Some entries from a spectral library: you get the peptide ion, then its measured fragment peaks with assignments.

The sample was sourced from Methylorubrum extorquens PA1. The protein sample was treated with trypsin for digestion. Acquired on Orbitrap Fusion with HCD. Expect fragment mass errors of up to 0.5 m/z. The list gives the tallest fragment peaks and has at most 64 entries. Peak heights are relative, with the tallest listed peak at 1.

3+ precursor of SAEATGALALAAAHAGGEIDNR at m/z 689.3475
    ion 131.06: 0.589 a(2)
    ion 159.11: 0.537 b(2)
    ion 173.09: 0.190
    ion 175.06: 0.191 y(1)
    ion 201.10: 0.324
    ion 209.22: 0.196
    ion 215.08: 0.228
    ion 227.24: 0.188
    ion 276.05: 0.153
    ion 288.00: 0.558 b(3)
    ion 289.07: 0.477
    ion 297.03: 0.333
    ion 340.07: 0.199
    ion 341.17: 0.246 b(4)-H2O
    ion 351.19: 0.170
    ion 389.29: 0.161
    ion 405.15: 0.192
    ion 411.12: 0.175
    ion 412.24: 0.161
    ion 423.98: 0.187
    ion 454.62: 0.167
    ion 479.76: 0.167
    ion 489.64: 0.149
    ion 508.41: 0.167
    ion 552.42: 0.228
    ion 555.86: 0.223 y(11)++
    ion 573.09: 0.209
    ion 579.75: 0.205
    ion 606.06: 0.163
    ion 613.43: 0.212
    ion 623.73: 0.230
    ion 632.58: 0.177
    ion 647.64: 0.295 y(13)++
    ion 648.46: 0.279
    ion 651.65: 0.231
    ion 657.76: 0.146
    ion 680.83: 0.150
    ion 683.42: 0.367
    ion 684.06: 0.235
    ion 738.87: 0.233
    ion 740.27: 0.620 y(15)++
    ion 746.41: 0.149
    ion 749.34: 0.156
    ion 760.05: 0.483 y(7)
    ion 761.41: 0.518
    ion 775.60: 0.424 y(16)++ or b(18)++
    ion 795.94: 0.307
    ion 802.99: 0.172
    ion 804.27: 0.565 y(17)++
    ion 831.36: 0.255 y(8)
    ion 832.35: 0.154 y(8) M+1
    ion 855.42: 1.000
    ion 860.09: 0.222
    ion 868.33: 0.244
    ion 881.14: 0.411
    ion 890.46: 0.541 y(19)++
    ion 919.94: 0.226
    ion 933.38: 0.151
    ion 966.66: 0.496
    ion 967.61: 0.221
    ion 968.53: 0.334 y(9)
    ion 1039.67: 0.187 y(10)
    ion 1111.72: 0.178
    ion 1182.55: 0.239
Confidence: 99%

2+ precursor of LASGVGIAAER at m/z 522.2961
    ion 120.08: 0.056
    ion 129.13: 0.123
    ion 147.14: 0.051
    ion 157.13: 0.348 a(2)
    ion 173.14: 0.058
    ion 175.14: 0.074 y(1)
    ion 185.19: 0.362 b(2)
    ion 197.14: 0.051
    ion 198.14: 0.058
    ion 226.05: 0.098
    ion 239.22: 0.050
    ion 244.23: 0.135 a(3)
    ion 258.09: 0.082
    ion 261.99: 0.094
    ion 267.08: 0.066
    ion 270.23: 0.048
    ion 272.16: 0.057 b(3)
    ion 276.98: 0.054
    ion 280.40: 0.069
    ion 283.12: 0.074
    ion 287.08: 0.054 y(2)-NH3
    ion 297.13: 0.056
    ion 299.21: 0.077
    ion 310.99: 0.056
    ion 315.23: 0.053
    ion 318.32: 0.055
    ion 344.23: 0.271
    ion 357.00: 0.099
    ion 375.19: 0.116 y(3)
    ion 382.13: 0.063
    ion 386.49: 0.049
    ion 410.37: 0.054 b(5)-H2O
    ion 413.90: 0.050
    ion 416.60: 0.119
    ion 421.45: 0.164 y(9)-H2O++
    ion 428.34: 0.095 b(5)
    ion 446.20: 0.263 y(4)
    ion 447.41: 0.075
    ion 457.10: 0.078
    ion 461.53: 0.110
    ion 467.13: 0.087
    ion 469.42: 0.049
    ion 502.02: 0.117
    ion 504.53: 0.053
    ion 508.96: 0.049
    ion 513.57: 0.112 precursor-H2O++
    ion 516.88: 0.119
    ion 559.36: 0.131 y(5)
    ion 571.46: 0.071
    ion 575.42: 0.087
    ion 592.67: 0.155
    ion 616.34: 1.000 y(6)
    ion 617.32: 0.130 y(6) M+1
    ion 618.24: 0.059
    ion 631.90: 0.063
    ion 675.50: 0.078
    ion 715.50: 0.187 y(7)
    ion 772.49: 0.165 y(8)
    ion 773.54: 0.061 y(8) M+1
    ion 778.58: 0.048
    ion 785.45: 0.068
    ion 859.45: 0.781 y(9)
    ion 860.37: 0.175 y(9) M+1
    ion 930.36: 0.051
Confidence: 99%

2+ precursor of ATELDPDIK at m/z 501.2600
    ion 110.26: 0.208
    ion 120.25: 0.198
    ion 129.13: 0.263 y(1)-H2O
    ion 130.21: 0.141
    ion 136.14: 0.179
    ion 145.03: 0.409 a(2)
    ion 147.18: 0.265 y(1)
    ion 155.06: 0.347 b(2)-H2O
    ion 173.04: 0.419 b(2)
    ion 175.22: 0.104
    ion 178.20: 0.147
    ion 183.08: 0.136
    ion 197.20: 0.121
    ion 213.05: 0.210
    ion 223.13: 0.232
    ion 228.79: 0.180
    ion 231.06: 0.196
    ion 244.15: 0.104
    ion 251.21: 0.113
    ion 256.34: 0.141
    ion 258.00: 0.141
    ion 260.20: 0.566 y(2)
    ion 276.15: 0.183
    ion 280.14: 0.096
    ion 284.08: 0.294 b(3)-H2O
    ion 288.10: 0.140
    ion 299.79: 0.565
    ion 301.20: 0.107
    ion 326.16: 0.093
    ion 336.45: 0.100
    ion 348.28: 0.093
    ion 349.39: 0.122
    ion 355.15: 0.101
    ion 413.45: 0.171
    ion 417.21: 0.132
    ion 426.25: 0.113
    ion 434.13: 0.094
    ion 434.85: 0.132
    ion 443.35: 0.114
    ion 448.52: 0.094
    ion 454.48: 0.139
    ion 460.03: 0.261
    ion 461.30: 0.361
    ion 471.52: 0.209
    ion 472.32: 1.000 y(4)
    ion 473.25: 0.109 y(4) M+1
    ion 480.33: 0.107
    ion 488.48: 0.180
    ion 492.65: 0.220 precursor-H2O++
    ion 493.33: 0.322
    ion 508.38: 0.109
    ion 527.29: 0.106
    ion 538.36: 0.102
    ion 552.18: 0.107
    ion 565.26: 0.215
    ion 587.42: 0.316 y(5)
    ion 598.50: 0.264
    ion 609.46: 0.138
    ion 626.25: 0.151
    ion 637.99: 0.143
    ion 691.43: 0.134
    ion 692.46: 0.104
    ion 700.46: 0.304 y(6)
    ion 829.57: 0.448 y(7)
Confidence: 99%

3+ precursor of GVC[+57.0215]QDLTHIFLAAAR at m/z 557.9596
    ion 120.22: 0.159 immonium F
    ion 129.17: 0.792 a(2)
    ion 133.03: 0.270
    ion 157.07: 0.145 b(2)
    ion 175.11: 0.148 y(1)
    ion 185.06: 0.084
    ion 187.15: 0.142
    ion 201.12: 0.104
    ion 223.18: 0.080
    ion 233.04: 0.100
    ion 239.09: 0.091
    ion 261.05: 0.112
    ion 272.14: 0.104
    ion 285.09: 0.158
    ion 289.11: 0.080 a(3)
    ion 313.85: 0.126
    ion 317.16: 0.147 y(3) or b(3)
    ion 357.26: 0.089
    ion 364.17: 0.111
    ion 370.02: 0.086
    ion 378.17: 0.097
    ion 388.16: 0.185 y(4) or b(7)++
    ion 404.14: 0.166
    ion 413.17: 0.079
    ion 449.92: 0.238 y(8)++
    ion 485.07: 0.117
    ion 486.03: 0.093
    ion 499.48: 0.098
    ion 500.39: 0.351 y(9)++
    ion 501.28: 0.245 y(5)
    ion 505.29: 0.118
    ion 506.30: 0.309 y(13)+++
    ion 529.75: 0.081
    ion 537.09: 0.098
    ion 538.31: 0.084
    ion 549.21: 0.106
    ion 569.29: 0.087
    ion 570.40: 0.190
    ion 581.44: 0.080
    ion 604.25: 0.146
    ion 614.58: 0.193 y(11)++
    ion 615.26: 0.081
    ion 626.39: 0.151
    ion 648.36: 0.496 y(6)
    ion 649.36: 0.207 y(6) M+1
    ion 670.11: 0.390
    ion 671.62: 0.086
    ion 672.39: 0.082
    ion 678.66: 0.226 y(12)++ or b(12)++
    ion 684.21: 0.092
    ion 696.17: 0.086
    ion 701.45: 0.112
    ion 737.52: 0.104
    ion 744.50: 0.091
    ion 749.69: 0.178
    ion 750.59: 0.118
    ion 755.46: 0.081
    ion 758.73: 1.000 y(13)++
    ion 759.57: 0.236
    ion 761.50: 0.238 y(7)
    ion 762.51: 0.142 y(7) M+1
    ion 854.51: 0.144
    ion 898.68: 0.178
    ion 899.53: 0.102
Confidence: 99%

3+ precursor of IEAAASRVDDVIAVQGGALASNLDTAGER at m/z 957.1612
    ion 157.14: 0.171 y(1)-H2O
    ion 175.16: 0.183 y(1)
    ion 187.12: 0.177
    ion 228.08: 0.191
    ion 297.08: 0.196
    ion 314.19: 0.328 b(3)
    ion 341.34: 0.189
    ion 361.13: 0.359 y(3)
    ion 481.30: 0.162
    ion 502.37: 0.164
    ion 510.55: 0.184
    ion 514.84: 0.272 b(10)++
    ion 533.32: 0.500 y(5)
    ion 534.35: 0.174 y(5) M+1
    ion 564.39: 0.698 b(11)++
    ion 591.25: 0.229
    ion 600.24: 0.444
    ion 601.19: 0.195
    ion 606.83: 0.170
    ion 620.83: 0.299 b(12)++
    ion 621.65: 0.202
    ion 648.41: 0.603 y(6)
    ion 656.59: 0.595 b(13)++
    ion 685.69: 0.291
    ion 713.76: 0.205
    ion 761.44: 0.255 y(7)
    ion 762.51: 0.211
    ion 770.04: 0.206 b(15)++
    ion 813.46: 0.184
    ion 820.20: 0.168
    ion 827.22: 0.222 b(17)++
    ion 862.66: 0.224 b(18)++
    ion 875.56: 0.248 y(8)
    ion 876.55: 0.164 y(8) M+1
    ion 885.74: 0.173
    ion 909.93: 0.282
    ion 914.00: 0.227
    ion 921.85: 0.467 y(19)++
    ion 939.48: 0.244
    ion 948.59: 0.193
    ion 951.64: 0.207
    ion 962.52: 0.940 y(9)
    ion 963.53: 0.640 y(9) M+1
    ion 964.50: 0.201
    ion 1006.71: 0.276
    ion 1028.63: 0.216 b(10)
    ion 1033.59: 1.000 y(10)
    ion 1034.50: 0.233 y(10) M+1
    ion 1056.94: 0.178
    ion 1112.00: 0.279 b(23)++
    ion 1127.60: 0.307 b(11)
    ion 1128.79: 0.538
    ion 1129.56: 0.173
    ion 1146.68: 0.481 y(11)
    ion 1147.51: 0.407 y(11) M+1
    ion 1198.81: 0.218 y(24)-H2O++
    ion 1240.78: 0.208 b(12)
    ion 1241.74: 0.330
    ion 1311.82: 0.322 b(13)
    ion 1312.70: 0.190 b(13) M+1
    ion 1314.64: 0.174 y(14)-NH3 or y(27)++
    ion 1331.69: 0.318 y(14)
    ion 1410.89: 0.192 b(14)
    ion 1411.76: 0.203 b(14) M+1
Confidence: 99%